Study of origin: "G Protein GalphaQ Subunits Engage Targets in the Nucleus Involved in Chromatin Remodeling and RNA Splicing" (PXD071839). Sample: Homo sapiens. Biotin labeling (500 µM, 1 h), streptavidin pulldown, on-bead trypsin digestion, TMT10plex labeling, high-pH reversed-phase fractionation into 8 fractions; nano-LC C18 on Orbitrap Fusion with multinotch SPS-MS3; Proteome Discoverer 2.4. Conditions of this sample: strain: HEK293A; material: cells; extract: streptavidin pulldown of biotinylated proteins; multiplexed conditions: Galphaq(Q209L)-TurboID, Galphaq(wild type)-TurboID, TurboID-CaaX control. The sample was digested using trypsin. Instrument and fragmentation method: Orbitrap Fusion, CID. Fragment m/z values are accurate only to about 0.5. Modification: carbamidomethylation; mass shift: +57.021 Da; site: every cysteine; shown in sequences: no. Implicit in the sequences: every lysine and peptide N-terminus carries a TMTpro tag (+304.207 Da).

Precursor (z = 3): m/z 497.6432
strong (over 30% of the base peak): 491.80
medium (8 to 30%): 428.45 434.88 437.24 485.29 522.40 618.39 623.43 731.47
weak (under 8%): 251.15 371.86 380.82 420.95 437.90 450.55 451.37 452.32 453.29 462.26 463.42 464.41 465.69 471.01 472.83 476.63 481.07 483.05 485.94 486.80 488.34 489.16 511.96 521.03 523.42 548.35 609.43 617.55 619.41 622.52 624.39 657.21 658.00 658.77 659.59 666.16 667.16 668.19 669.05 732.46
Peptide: ALEIHTAK - 98%
Elemental formula: C55[13C]14H117N13[15N]4O18; Calculated mass: 1489.9114 Da; Mass error: -2.4 ppm; Share of listed intensity explained: 74%; Protein match: Nucleotidyltransferase MB21D2 (MB21D2, Q8IYB1); Order taken from the database: A1-E3
Peak labels:
y4²⁺: 380.82
y5-H2O²⁺: 428.45
b5²⁺: 434.88
y5²⁺: 437.24
y1: 451.37
y1+i: 452.32
b6²⁺: 485.29
parent-H2O³⁺: 491.80
b7²⁺: 521.03
y2: 522.40
y2+i: 523.42
b3: 618.39
b3+i: 619.41
y3: 623.43
y3+i: 624.39
b4: 731.47
b4+i: 732.46